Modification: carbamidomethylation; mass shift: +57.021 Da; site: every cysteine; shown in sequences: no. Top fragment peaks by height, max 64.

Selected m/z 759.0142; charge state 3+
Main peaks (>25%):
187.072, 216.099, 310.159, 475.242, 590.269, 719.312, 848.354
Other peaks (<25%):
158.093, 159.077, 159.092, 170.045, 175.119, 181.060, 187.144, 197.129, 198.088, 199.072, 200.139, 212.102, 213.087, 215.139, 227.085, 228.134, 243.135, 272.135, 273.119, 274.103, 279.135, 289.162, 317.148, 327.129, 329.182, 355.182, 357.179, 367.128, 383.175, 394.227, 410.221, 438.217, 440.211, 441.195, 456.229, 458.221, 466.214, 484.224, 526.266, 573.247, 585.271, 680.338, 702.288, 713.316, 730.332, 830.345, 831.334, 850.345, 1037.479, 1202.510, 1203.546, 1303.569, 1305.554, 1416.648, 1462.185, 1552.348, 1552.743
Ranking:
1) GESQTNIEITK[Biotin]EEDWNR (0.90)
Mods: biotinylation on K11
Matched intensity: 69%
Backbone bonds with an ion: 11 of 16
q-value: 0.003
Residues whose order the peaks leave open: G1-E2, Q4-I7, T10-K11
Ion assignments:
m/z 175.12: y1
m/z 289.16: y2
m/z 475.24: y3
m/z 590.27: y4
m/z 719.31: y5
m/z 848.35: y6
m/z 1303.57: y8
m/z 1416.65: y9
m/z 187.07: b2
m/z 274.10: b3
m/z 730.33: b7
m/z 158.09: y1-NH3
m/z 272.14: y2-NH3
m/z 573.25: y4-NH3
m/z 702.29: y5-NH3
m/z 830.35: y6-H2O
m/z 831.33: y6-NH3
m/z 713.32: b7-NH3
m/z 159.08: a2
m/z 187.14: internal IT-CO
m/z 197.13: internal IT-H2O
m/z 198.09: internal SQ-H2O
m/z 200.14: internal NI-CO
m/z 215.14: internal IT
m/z 216.10: internal SQ
m/z 228.13: internal NI
m/z 243.14: internal IE
m/z 317.15: internal SQT
m/z 329.18: internal TNI
m/z 357.18: internal NIE
m/z 438.22: internal TK[Biotin]-H2O
m/z 456.23: internal TK[Biotin]
m/z 466.21: internal K[Biotin]E-H2O
m/z 484.22: internal K[Biotin]E
m/z 585.27: internal TK[Biotin]E
m/z 159.09: immonium W

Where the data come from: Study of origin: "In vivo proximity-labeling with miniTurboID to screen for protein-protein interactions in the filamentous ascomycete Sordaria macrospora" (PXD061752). Sample: Sordaria macrospora. Mycelium grown 3 days in BMM, biotin pulse; lysis, Strep-Tactin affinity capture of biotinylated proteins, SDS-PAGE, in-gel trypsin digestion, C18 StageTips; nanoLC C18 on Q Exactive HF, data-dependent top10 HCD; MaxQuant LFQ. Experimental condition: material: mycelium, biotin affinity-enriched proteins; medium: Biomalt maize medium. Peptides were produced with trypsin as the protease. Note that the instrument was Q Exactive HF. Peaks come from MaxQuant's processed lists, in which most multiply charged fragments are given as 1+.